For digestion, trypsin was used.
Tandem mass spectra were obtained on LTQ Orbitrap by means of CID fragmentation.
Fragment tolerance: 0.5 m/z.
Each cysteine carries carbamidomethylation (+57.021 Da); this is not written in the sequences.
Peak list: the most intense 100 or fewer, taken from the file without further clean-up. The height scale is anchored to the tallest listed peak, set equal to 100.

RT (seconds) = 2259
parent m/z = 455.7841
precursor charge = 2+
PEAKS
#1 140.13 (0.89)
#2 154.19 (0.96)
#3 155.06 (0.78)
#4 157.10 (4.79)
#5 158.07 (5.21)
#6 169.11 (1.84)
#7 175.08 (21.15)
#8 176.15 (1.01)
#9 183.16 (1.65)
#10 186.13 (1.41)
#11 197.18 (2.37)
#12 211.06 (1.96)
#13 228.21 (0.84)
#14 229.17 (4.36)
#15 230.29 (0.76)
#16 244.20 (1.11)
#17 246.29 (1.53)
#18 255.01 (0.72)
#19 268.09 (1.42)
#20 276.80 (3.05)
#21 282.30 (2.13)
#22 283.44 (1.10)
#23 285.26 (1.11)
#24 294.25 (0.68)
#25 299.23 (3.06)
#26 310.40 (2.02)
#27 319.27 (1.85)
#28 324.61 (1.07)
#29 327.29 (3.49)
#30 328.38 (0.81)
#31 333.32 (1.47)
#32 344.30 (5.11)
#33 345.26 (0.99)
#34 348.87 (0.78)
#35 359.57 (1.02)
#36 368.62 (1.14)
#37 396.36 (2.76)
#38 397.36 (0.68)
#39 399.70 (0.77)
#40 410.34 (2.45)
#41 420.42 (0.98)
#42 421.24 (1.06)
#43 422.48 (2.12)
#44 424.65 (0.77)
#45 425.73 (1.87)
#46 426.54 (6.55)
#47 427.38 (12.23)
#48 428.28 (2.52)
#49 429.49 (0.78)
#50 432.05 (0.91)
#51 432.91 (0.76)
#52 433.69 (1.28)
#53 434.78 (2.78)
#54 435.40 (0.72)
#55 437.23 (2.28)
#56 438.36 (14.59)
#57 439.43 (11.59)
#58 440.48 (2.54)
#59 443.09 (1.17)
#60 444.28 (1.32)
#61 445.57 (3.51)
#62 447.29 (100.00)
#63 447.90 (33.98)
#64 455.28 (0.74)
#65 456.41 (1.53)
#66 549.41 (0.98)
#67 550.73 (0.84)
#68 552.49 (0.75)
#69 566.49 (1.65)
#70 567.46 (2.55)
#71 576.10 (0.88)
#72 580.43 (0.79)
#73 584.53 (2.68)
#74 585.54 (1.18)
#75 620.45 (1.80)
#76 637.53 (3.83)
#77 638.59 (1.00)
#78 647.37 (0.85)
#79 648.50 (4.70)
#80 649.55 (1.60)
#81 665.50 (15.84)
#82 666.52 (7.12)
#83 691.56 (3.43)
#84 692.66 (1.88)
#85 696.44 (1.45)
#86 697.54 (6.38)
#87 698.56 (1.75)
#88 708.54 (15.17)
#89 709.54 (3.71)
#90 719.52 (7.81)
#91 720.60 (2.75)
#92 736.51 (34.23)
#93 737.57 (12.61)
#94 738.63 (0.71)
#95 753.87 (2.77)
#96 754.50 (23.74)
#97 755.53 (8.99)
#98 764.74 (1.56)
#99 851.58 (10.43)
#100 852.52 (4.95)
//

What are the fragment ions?
175.08 y1 +R
584.53 y5
697.54 y6 +I
754.50 y7 +G
327.29 b3 +RGI
665.50 b6 +QPL
736.51 b7 +A
157.10 y1-H2O
158.07 y1-NH3
567.46 y5-NH3
197.18 b2-NH3
437.23 b4-H2O
648.50 b6-NH3
719.52 b7-NH3
299.23 a3
427.38 a4
708.54 a7
438.36 b4-NH3 or y4-H2O
585.54 y5 13C
649.55 b6-NH3 13C
666.52 b6 13C
698.56 y6 13C
720.60 b7-NH3 13C
737.57 b7 13C
755.53 y7 13C

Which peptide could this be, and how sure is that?
RGIQPLAR
Posterior probability: 0.98

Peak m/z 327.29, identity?
The peak at m/z 327.29 is assigned to b3, which represents the first 3 residues (RGI), charge 1+.